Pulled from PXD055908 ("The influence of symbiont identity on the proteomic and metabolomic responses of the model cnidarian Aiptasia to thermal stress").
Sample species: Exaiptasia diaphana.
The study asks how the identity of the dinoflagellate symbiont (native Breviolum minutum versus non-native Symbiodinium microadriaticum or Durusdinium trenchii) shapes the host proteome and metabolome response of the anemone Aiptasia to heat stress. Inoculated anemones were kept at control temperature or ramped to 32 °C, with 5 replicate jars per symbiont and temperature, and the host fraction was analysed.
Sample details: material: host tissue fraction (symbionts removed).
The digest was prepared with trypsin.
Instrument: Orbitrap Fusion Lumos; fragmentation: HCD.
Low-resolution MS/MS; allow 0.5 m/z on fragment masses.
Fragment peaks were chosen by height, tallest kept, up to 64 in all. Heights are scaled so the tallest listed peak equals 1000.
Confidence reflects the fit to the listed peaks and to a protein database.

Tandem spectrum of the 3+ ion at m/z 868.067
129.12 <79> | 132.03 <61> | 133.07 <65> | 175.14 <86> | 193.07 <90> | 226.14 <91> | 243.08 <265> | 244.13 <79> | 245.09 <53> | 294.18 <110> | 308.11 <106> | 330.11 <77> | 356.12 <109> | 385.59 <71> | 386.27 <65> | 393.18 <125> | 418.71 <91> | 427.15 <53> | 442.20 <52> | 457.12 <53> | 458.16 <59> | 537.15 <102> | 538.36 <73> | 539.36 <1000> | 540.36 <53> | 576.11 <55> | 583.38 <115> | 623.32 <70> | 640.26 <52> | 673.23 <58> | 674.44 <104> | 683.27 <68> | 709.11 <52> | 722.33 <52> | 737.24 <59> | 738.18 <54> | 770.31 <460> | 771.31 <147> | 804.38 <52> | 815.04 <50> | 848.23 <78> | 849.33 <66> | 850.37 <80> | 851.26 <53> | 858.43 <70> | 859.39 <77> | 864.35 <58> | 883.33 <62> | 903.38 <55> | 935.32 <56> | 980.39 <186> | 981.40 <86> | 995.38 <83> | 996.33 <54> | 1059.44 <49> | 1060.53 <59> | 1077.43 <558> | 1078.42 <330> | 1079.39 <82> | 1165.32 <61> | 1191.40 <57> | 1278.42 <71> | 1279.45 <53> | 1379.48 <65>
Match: [+57.0215]-YSC[+57.0215]PRPM[+15.9949]AEVTC[+57.0215]PPLPGGTPADR
Estimated confidence: tentative
Not ruled out: YSC[+57.0215]PRPM[+15.9949]AE[+57.0215]VTC[+57.0215]PPLPGGTPADR, doubtful
Same sequence; the site is what is uncertain.
Precursor neutral mass: 2601.179 Da
Marked peaks, taking the likeliest candidate:
y1	175.14
a1	193.07
b2	308.11
y8²⁺	385.59
y9²⁺	442.20
y4	458.16
a4	537.15
y11²⁺	539.36
b9²⁺	583.38
y7	673.23
b11²⁺	683.27
y8	770.31
y8 13C	771.31
y9	883.33
y10	980.39
y10 13C	981.40
y11-NH3	1060.53
y11	1077.43
y11 13C	1078.42
b9	1165.32
y22²⁺	1191.40